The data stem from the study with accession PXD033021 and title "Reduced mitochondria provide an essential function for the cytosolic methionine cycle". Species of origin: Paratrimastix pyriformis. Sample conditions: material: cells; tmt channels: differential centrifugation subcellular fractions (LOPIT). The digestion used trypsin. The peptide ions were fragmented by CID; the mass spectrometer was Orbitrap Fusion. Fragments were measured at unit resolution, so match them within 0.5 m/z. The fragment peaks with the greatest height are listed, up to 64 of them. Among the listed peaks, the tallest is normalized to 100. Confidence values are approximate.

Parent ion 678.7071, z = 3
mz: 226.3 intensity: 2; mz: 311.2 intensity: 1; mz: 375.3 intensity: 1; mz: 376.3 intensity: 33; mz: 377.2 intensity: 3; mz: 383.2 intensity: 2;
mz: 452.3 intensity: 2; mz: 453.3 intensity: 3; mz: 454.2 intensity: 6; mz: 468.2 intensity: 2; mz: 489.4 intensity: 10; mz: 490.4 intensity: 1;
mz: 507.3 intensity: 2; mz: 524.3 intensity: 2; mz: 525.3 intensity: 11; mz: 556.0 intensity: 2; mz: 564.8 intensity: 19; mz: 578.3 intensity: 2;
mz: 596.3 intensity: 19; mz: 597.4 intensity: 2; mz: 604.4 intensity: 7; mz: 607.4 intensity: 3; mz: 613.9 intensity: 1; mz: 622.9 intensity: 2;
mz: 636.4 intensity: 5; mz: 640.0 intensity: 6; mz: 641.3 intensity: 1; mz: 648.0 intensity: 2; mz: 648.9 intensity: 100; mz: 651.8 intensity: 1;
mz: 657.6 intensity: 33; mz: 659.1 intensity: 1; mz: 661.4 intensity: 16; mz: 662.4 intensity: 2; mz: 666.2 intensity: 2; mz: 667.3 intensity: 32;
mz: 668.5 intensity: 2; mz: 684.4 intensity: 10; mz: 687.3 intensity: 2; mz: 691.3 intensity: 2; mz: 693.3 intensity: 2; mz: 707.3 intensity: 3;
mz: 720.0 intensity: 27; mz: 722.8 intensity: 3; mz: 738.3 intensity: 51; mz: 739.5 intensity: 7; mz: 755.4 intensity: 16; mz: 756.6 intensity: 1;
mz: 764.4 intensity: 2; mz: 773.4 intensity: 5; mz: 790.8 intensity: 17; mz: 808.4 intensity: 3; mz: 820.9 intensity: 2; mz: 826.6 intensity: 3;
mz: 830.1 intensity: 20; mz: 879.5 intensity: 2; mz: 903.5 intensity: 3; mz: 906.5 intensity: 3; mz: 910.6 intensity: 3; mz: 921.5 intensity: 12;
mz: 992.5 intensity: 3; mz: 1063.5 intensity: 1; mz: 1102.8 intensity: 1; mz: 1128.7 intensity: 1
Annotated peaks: y1 376.3; y1 13C 377.2; b4 383.2; b5 454.2; y2 489.4; y2 13C 490.4; b6 525.3; y8 2+ 564.8; b7 596.3; b7 13C 597.4; y3 604.4; y10-H2O 2+ 640.0; y10 2+ 648.9; y4 661.4; y4 13C 662.4; b8 667.3; y11 2+ 684.4; b15 2+ 687.3; y12 2+ 720.0; b9 738.3; b9 13C 739.5; y13 2+ 755.4; b17-H2O 2+ 764.4; y14 2+ 790.8; y15 2+ 826.6; b18 2+ 830.1; y6 903.5; b11 906.5; y17 2+ 910.6
Best hit: [Acetyl]-ATPAAAAAAPAPQLEGDIK[TMT6plex]
Confidence: very strong
Alternative assignments: none
Calculated mass: 2033.0996 Da
Error: -0.1 ppm
Intensity explained: 79%
Cleavages seen: 13 of 18